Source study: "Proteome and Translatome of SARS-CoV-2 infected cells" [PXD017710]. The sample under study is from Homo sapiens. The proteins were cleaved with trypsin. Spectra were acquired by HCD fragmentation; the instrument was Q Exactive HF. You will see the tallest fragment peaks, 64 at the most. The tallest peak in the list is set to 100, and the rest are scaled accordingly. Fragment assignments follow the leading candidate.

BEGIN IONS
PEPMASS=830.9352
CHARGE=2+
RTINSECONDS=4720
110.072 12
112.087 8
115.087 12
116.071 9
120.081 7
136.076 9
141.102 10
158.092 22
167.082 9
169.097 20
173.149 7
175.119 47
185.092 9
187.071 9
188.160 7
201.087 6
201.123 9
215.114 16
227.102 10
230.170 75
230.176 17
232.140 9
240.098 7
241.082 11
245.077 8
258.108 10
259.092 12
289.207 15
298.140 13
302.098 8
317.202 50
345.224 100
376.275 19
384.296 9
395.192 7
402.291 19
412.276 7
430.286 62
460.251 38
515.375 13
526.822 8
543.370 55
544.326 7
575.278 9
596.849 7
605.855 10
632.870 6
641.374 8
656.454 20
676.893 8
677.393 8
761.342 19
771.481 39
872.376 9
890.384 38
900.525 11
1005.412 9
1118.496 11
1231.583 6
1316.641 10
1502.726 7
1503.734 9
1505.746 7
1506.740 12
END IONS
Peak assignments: 112.087 (imm. R-NH3), 158.092 (y1-NH3), 175.119 (y1), 187.071 (int EG), 215.114 (y2-NH3), 230.170 (intact tag), 232.140 (y2), 245.077 (int DE), 289.207 (a1), 302.098 (int DEG), 317.202 (b1), 345.224 (y3), 402.291 (a2), 412.276 (b2-H2O), 430.286 (b2), 460.251 (y4), 515.375 (a3), 543.370 (b3), 575.278 (y5), 656.454 (b4), 761.342 (y7), 771.481 (b5), 872.376 (y8-H2O), 890.384 (y8), 900.525 (b6), 1005.412 (y9), 1118.496 (y10), 1231.583 (y11), 1316.641 (b10)
Top candidate: [TMT6plex]-SLIIDEGEDDLGR
ID confidence: confident
Mods: a TMT 6/10/11-plex tag on the N-terminus
Precursor error: +2.4 ppm
Backbone bonds with an ion: 11 of 12
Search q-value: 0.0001
Protein: Copper chaperone for superoxide dismutase (CCS, O14618)
Protein's organism: Homo sapiens
Order not fixed by the main ion series: G7-E8